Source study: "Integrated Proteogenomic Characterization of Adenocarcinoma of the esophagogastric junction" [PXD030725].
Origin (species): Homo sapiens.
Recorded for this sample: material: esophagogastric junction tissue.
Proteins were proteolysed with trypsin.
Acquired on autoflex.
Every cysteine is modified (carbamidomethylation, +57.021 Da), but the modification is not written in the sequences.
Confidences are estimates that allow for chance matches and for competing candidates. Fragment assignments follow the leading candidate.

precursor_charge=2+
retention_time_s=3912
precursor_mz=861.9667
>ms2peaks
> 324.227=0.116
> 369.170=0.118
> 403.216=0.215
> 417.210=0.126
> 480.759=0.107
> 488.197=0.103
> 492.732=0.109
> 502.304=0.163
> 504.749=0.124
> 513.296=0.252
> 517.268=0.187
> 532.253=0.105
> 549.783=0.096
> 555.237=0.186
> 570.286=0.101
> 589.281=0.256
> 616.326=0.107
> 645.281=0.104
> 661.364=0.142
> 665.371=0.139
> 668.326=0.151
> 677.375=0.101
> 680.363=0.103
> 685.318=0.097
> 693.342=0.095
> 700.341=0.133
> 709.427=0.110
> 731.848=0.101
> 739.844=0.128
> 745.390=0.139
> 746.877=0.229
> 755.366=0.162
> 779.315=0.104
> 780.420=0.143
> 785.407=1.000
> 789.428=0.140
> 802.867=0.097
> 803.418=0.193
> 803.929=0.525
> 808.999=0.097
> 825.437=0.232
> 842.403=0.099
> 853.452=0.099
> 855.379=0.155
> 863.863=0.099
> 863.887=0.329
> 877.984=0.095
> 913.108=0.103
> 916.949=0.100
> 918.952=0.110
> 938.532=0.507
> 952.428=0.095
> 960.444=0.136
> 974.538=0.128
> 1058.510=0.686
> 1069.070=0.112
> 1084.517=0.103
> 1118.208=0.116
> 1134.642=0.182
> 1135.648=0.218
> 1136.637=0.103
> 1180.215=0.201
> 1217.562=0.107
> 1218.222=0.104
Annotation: 502.304 is y5 | 825.437 is y7 +HW | 938.532 is y8 +I | 785.407 is b7 | 853.452 is prec-NH3++
Peptide: HLQATHPIHWAVANK - weak, 40%; else KVGLDPSQLPVGENGIV at M+1 - very weak, 20%
The fragments do not clearly separate these candidates.